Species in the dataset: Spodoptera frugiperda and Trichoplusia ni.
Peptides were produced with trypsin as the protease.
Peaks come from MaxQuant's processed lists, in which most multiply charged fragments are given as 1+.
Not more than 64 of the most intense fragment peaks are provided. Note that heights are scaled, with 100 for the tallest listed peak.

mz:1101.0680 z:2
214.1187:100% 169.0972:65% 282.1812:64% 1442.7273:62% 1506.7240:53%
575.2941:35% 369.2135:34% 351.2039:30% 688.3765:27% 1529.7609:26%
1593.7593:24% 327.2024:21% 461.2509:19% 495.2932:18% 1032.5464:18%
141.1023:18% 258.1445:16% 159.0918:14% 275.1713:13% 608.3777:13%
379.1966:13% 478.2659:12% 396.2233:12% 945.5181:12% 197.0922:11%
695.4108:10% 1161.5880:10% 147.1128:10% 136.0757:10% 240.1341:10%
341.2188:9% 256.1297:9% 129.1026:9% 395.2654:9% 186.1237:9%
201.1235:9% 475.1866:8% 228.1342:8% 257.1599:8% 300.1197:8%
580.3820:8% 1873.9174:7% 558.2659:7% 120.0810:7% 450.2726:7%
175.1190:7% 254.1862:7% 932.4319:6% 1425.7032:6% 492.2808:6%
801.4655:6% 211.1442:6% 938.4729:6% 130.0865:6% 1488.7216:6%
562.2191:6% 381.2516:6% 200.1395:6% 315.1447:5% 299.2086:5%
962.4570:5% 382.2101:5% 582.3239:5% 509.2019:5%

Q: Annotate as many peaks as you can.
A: 147.11 (y1 +K) | 275.17 (y2 +Q) | 461.25 (y3 +W) | 575.29 (y4 +N) | 688.38 (y5 +I) | 801.47 (y6 +I) | 945.52 (y8 +GS) | 1032.55 (y9 +S) | 1161.59 (y10 +E) | 1506.72 (y13 +PTM[+15.9949]) | 1593.76 (y14 +S) | 214.12 (b2 +VN) | 327.20 (b3 +L) | 495.29 (b5 +PA) | 608.38 (b6 +L) | 695.41 (b7 +S) | 129.10 (y1-H2O) | 130.09 (y1-NH3) | 257.16 (y2-H2O) | 258.14 (y2-NH3) | 558.27 (y4-NH3) | 1442.73 (y13-CH4SO) | 1488.72 (y13-H2O) | 1529.76 (y14-CH4SO) | 197.09 (b2-NH3) | 478.27 (b5-NH3) | 186.12 (a2) | 299.21 (a3) | 580.38 (a6) | 141.10 (internal PA-CO) | 169.10 (internal PA) | 200.14 (internal NL-CO) | 201.12 (internal LS) | 211.14 (internal LP) | 228.13 (internal NL) | 282.18 (internal LPA) | 315.14 (internal WQ) | 341.22 (internal IIN) | 369.21 (internal PALS) | 395.27 (internal LPAL) | 396.22 (internal NLPA) | 475.19 (internal PTM[+15.9949]E) | 562.22 (internal PTM[+15.9949]ES) | 159.09 (Imm-W)

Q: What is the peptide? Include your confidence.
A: VNLPALSPTM[+15.9949]ESGSIINWQK
Probability: 0.99